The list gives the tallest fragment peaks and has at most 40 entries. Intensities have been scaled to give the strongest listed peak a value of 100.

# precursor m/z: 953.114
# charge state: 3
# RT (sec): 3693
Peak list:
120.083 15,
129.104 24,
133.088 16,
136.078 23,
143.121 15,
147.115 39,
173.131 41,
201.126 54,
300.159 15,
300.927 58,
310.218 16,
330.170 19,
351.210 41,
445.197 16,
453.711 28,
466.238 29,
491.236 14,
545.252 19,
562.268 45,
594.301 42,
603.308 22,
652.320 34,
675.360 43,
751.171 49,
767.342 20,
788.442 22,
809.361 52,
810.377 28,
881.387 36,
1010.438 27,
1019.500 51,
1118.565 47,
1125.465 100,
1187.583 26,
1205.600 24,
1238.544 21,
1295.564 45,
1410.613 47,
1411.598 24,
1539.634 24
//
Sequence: N(+0.98)LC(+57.02)EKYPIVSIEDGLDENDWDGFK
Reliability: fairly confident
Also possible: -
Molecular formula: C126H185N29O45S | Backbone bonds with an ion: 17 of 23 | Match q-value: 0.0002 | Precursor neutral mass: 2856.320 Da | Order not fixed by the main ion series: N1-Y6, G22-F23
Identified fragments:
147.115	y1
351.210	y3
466.238	y4
652.320	y5
767.342	y6
881.387	y7
1010.438	y8
1125.465	y9
1238.544	y10
1295.564	y11
1410.613	y12
1539.634	y13
809.361	b6
453.711	b7 2+
1019.500	b8
1118.565	b9
1205.600	b10
603.308	b10 2+
810.377	b14 2+
129.104	y1-H2O
445.197	b7-NH3 2+
1187.583	b10-H2O
594.301	b10-H2O 2+
201.126	a2
310.218	internal-PIV
330.170	internal-SIE
120.083	Imm-F
136.078	Imm-Y

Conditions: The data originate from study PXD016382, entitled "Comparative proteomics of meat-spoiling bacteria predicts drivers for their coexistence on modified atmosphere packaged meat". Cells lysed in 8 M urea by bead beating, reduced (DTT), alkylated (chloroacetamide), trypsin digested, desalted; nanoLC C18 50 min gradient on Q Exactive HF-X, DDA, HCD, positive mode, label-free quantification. Sample details: material: bacterial cells; medium: meat simulation medium; time: exponential growth phase. enzyme=trypsin. Mass spectrometer Q Exactive HF-X, fragmentation HCD.